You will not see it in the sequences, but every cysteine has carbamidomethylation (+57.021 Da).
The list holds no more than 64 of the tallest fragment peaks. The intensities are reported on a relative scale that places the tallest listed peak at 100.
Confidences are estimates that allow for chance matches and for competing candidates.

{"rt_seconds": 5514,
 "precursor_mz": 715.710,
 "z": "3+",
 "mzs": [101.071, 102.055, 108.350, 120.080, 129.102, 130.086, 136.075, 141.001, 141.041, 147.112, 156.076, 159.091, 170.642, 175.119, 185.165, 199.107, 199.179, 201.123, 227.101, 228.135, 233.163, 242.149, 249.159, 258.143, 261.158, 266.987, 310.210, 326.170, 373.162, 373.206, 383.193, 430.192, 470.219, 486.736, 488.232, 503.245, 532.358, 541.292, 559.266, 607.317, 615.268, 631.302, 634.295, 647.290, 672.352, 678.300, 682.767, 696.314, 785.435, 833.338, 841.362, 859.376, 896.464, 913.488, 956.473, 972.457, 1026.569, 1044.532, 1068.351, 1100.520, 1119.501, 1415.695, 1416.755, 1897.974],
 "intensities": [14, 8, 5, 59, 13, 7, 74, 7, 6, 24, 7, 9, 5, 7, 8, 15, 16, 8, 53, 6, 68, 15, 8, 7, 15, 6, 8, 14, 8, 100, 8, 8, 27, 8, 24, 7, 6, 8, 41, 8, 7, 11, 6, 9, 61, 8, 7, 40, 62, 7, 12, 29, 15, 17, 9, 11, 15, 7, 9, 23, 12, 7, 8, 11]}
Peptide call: FIPEVGSPEYLQLIADPEK
Match confidence: 99%
Calculated monoisotopic mass: 2144.1041 Da
Explained intensity: 68%
Bond coverage: 10 of 18
Labelled peaks:
373.206  y3
136.075  imm Y
233.163  a2
785.435  y7
672.352  y6
120.080  imm F
227.101  PE internal
559.266  y5
470.219  y4-H2O
147.112  y1
488.232  y4
913.488  y8
1026.569  y9
199.107  PE-CO internal
896.464  y8-NH3
242.149  LQ internal
261.158  b2
326.170  PEV internal
101.071  imm Q
129.102  y1-H2O
631.302  PEYLQ internal
956.473  b9
102.055  imm E
383.193  PEVG internal
130.086  y1-NH3
258.143  y2-H2O
503.245  PEYL internal

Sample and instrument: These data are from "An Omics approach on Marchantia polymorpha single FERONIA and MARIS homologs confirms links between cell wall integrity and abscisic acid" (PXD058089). organism=Marchantia polymorpha. The peptides come from proteins digested with trypsin. Which instrument and fragmentation? Q Exactive Plus and HCD.